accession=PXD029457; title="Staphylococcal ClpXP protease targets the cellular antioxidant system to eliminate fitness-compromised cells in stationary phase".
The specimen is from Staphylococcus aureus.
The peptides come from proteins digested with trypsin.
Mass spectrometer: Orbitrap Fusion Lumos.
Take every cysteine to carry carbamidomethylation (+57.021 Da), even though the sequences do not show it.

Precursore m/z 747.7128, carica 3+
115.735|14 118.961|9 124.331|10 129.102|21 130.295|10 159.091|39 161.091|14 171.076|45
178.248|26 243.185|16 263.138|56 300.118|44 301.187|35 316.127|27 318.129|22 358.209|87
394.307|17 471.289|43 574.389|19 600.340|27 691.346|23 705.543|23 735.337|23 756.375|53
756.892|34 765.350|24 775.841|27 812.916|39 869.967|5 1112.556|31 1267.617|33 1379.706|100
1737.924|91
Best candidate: STEWLIDQGVDHFIEIGPGK, probable
Chemical formula: C102H153N25O32
Monoisotopic mass: 2240.1113 Da
Mass error: +2.3 ppm
Share of listed intensity explained: 66%
Measured neutral mass: 2240.117 Da
Termini: one end was not made by the enzyme
Identified fragments:
129.102: y(1)-H2O
159.091: imm. W
161.091: a(2)
171.076: b(2)-H2O
300.118: b(3)-H2O
301.187: y(3)
316.127: internal EW
318.129: b(3)
358.209: y(4)
471.289: y(5)
600.340: y(6)
756.375: y(14)²⁺
812.916: y(15)²⁺
1112.556: y(10)
1379.706: y(13)-NH3
1737.924: y(16)